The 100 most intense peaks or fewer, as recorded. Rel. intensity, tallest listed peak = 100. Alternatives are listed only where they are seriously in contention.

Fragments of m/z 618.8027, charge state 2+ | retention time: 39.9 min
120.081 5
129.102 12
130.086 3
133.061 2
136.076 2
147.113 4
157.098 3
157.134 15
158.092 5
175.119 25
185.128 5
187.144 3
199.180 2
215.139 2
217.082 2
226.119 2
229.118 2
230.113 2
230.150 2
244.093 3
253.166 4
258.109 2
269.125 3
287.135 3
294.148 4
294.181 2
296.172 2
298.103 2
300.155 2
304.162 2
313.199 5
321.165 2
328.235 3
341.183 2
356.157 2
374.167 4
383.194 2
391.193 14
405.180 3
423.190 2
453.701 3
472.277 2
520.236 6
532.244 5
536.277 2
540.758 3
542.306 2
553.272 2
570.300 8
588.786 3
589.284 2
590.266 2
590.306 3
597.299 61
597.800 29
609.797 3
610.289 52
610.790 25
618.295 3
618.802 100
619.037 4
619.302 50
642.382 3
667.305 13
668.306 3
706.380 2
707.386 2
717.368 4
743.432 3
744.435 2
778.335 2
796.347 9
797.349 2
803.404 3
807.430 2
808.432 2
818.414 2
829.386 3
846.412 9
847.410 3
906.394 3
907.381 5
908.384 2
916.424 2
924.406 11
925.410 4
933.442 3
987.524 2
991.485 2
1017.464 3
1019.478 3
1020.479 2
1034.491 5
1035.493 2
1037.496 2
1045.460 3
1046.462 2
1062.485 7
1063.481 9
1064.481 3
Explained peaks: 120.08 = imm F, 129.10 = a1, 157.10 = b1, 158.09 = y1-NH3, 175.12 = y1, 217.08 = internal ES, 230.11 = internal QE-CO, 258.11 = internal QE, 287.14 = y2-NH3, 296.17 = b2-NH3, 304.16 = y2, 313.20 = b2, 374.17 = y3-NH3, 391.19 = y3, 405.18 = internal QEF, 453.70 = y7-H2O^2+, 520.24 = y4, 532.24 = y8-NH3^2+, 540.76 = y8^2+, 542.31 = a4, 553.27 = b4-NH3, 570.30 = b4, 609.80 = precursor-H2O^2+, 610.29 = precursor-NH3^2+, 610.79 = precursor-NH3^2+ 13C, 618.80 = precursor^2+, 619.30 = precursor^2+ 13C, 667.31 = y5, 668.31 = y5 13C, 717.37 = b5, 778.34 = y6-H2O, 796.35 = y6, 797.35 = y6 13C, 818.41 = a6, 829.39 = b6-NH3, 846.41 = b6, 847.41 = b6 13C, 906.39 = y7-H2O, 907.38 = y7-NH3, 908.38 = y7-NH3 13C, 916.42 = b7-NH3, 924.41 = y7, 925.41 = y7 13C, 933.44 = b7, 1034.49 = a8, 1035.49 = a8 13C, 1045.46 = b8-NH3, 1046.46 = b8-NH3 13C, 1062.49 = b8, 1063.48 = y8-NH3, 1064.48 = y8-NH3 13C
Leading candidate: (carb)-LRQEFESER, 0.99
Mods: carbamylation on the N-terminus | Formula: C51H81N17O19 | Precursor mass error: +1.1 ppm | Explained intensity: 68% | Bonds covered: 8 of 8 | From protein: Rho GTPase-activating protein 30 (ARHGAP30, Q7Z6I6) | Organism: Homo sapiens | Residues whose order the peaks leave open: none

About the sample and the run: The sample was sourced from Homo sapiens. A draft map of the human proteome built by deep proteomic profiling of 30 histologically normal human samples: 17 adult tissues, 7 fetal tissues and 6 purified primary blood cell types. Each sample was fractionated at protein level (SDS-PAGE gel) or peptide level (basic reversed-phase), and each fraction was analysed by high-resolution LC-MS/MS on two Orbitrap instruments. Experimental condition: clinical group: histologically normal; time: adult; material: CD4+ T cells; extract: basic reversed-phase peptide fractionation; method: basic reversed-phase fractionation, LTQ Orbitrap Elite; fraction: 09. The protease used was trypsin. The fragmentation method was HCD.